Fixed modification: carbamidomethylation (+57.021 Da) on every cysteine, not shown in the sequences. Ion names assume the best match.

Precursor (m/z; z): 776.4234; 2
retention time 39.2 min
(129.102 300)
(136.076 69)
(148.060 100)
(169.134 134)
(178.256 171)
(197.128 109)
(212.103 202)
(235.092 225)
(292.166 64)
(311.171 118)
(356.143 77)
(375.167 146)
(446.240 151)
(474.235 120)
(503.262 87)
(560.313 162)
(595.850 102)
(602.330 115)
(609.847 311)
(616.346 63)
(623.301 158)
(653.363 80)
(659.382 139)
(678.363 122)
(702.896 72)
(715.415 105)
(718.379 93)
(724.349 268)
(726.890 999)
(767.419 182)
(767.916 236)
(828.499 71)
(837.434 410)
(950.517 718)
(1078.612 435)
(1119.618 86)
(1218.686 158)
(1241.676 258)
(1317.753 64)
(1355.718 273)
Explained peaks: none made
Candidate: unassigned

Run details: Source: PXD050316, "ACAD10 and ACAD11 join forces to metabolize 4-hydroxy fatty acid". The sample was taken from Homo sapiens. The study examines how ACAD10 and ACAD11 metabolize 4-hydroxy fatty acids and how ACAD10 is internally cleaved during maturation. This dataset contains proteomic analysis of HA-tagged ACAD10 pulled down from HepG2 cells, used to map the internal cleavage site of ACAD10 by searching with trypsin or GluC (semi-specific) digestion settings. Conditions of this sample: material: cell lysate affinity pull-down; extract: anti-HA pull-down. Digestion enzyme: Glu-C. Which instrument and fragmentation? Orbitrap Fusion Lumos and HCD.